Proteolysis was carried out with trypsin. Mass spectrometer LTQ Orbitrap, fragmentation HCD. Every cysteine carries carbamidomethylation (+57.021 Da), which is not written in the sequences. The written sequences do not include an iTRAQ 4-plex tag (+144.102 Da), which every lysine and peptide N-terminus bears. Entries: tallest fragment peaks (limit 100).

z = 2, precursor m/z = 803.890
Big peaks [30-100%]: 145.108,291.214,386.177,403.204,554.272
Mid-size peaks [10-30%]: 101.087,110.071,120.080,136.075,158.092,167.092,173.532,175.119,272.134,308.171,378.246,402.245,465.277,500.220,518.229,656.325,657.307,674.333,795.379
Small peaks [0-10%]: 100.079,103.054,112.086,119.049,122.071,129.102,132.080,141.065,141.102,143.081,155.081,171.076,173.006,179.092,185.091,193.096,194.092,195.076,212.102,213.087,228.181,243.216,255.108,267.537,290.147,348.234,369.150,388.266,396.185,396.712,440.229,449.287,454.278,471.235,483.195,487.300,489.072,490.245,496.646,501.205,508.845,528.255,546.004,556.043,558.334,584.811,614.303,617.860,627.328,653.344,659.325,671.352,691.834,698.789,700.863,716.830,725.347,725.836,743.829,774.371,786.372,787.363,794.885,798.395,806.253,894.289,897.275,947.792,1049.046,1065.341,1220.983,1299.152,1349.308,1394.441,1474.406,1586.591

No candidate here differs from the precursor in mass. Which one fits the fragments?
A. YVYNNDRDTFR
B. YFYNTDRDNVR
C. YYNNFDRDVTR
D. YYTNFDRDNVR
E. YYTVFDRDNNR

E. Ion types: b and y; matched: 4 for A, 4 for B, 4 for C, 5 for D and 8 for E.

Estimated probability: 0.99
Labelled peaks: imm. R-NH3 at 112.086, imm. F at 120.080, imm. Y at 136.075, whole tag at 145.108, y1-NH3 at 158.092, y1 at 175.119, y2-NH3 at 272.134, b1 at 308.171, y3-NH3 at 386.177, y3 at 403.204, b2 at 471.235, y4-H2O at 500.220, y4-NH3 at 501.205, y4 at 518.229, b3-H2O at 554.272, b4-H2O at 653.344, y5-H2O at 656.325, y5-NH3 at 657.307, b4 at 671.352, y5 at 674.333, b10++ at 716.830, precursor-H2O++ at 794.885, precursor-NH3++ at 795.379